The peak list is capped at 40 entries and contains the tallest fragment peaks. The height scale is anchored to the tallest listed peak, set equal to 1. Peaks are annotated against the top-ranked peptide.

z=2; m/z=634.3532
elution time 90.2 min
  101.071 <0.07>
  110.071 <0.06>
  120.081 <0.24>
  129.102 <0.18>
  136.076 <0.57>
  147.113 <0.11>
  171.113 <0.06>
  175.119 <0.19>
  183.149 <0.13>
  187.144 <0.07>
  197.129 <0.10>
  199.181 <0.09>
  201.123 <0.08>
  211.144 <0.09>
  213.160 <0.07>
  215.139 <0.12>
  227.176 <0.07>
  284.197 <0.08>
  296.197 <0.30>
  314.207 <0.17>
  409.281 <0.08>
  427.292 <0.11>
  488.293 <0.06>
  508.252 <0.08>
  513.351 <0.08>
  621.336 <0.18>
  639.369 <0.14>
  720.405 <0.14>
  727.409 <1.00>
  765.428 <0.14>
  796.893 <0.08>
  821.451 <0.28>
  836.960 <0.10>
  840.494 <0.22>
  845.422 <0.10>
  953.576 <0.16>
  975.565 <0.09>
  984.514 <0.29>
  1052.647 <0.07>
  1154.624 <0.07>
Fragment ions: {"175.119": "y1 +R", "508.252": "y3 +FE[Carbamidomethyl]", "621.336": "y4 +L", "720.405": "y5 +V", "821.451": "y6 +T", "984.514": "y7 +Y", "1154.624": "y9 +GI", "171.113": "b2 +LG", "284.197": "b3 +I", "296.197": "internal TVL-H2O", "314.207": "internal TVL", "120.081": "imm. F", "136.076": "imm. Y"}
Candidate peptides:
1) LGIYTVLFE[Carbamidomethyl]R (medium, 75%)
Precursor neutral mass: 1266.692 Da

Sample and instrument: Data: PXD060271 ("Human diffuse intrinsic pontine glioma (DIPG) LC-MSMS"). Species sampled: Homo sapiens. The sample: material: cells; extract: anti-Flag immunoprecipitation. Peptides were produced with trypsin as the protease. Instrument used: Q Exactive HF. Fragmentation used: HCD.